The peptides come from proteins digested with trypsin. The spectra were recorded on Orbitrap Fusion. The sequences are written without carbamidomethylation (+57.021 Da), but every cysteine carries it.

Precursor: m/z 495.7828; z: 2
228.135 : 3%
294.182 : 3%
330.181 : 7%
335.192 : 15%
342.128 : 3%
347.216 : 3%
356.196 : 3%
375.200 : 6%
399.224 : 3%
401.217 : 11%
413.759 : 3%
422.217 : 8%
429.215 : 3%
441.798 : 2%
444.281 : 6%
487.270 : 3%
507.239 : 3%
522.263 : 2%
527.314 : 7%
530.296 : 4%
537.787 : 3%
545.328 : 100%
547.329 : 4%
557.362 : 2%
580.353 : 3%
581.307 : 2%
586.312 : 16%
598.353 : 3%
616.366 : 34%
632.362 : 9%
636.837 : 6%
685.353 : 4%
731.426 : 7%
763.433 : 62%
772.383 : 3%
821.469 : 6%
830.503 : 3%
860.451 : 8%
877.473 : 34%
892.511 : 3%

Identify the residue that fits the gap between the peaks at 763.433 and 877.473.
A gap of 114.040 fits asparagine (N), residue mass 114.043.

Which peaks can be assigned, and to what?
  335.192 y3 +TSK
  545.328 y5 +PL
  616.366 y6 +A
  763.433 y7 +F
  877.473 y8 +N
  228.135 b2 +IN
  375.200 b3 +F
  527.314 y5-18
  598.353 y6-18
  860.451 y8-17
  429.215 b4-17
  487.270 precursor-17^2
  399.224 internal PLTS

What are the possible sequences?
INFAPLTSK
P(correct): 99%
Next best: none close

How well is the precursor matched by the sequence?
The error is -3.6 ppm relative to the theoretical m/z of 495.7846.

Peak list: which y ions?
y3, y5, y6, y7 and y8.

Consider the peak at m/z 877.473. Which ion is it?
m/z 877.473: y8, the last 8 residues (NFAPLTSK), charge 1+.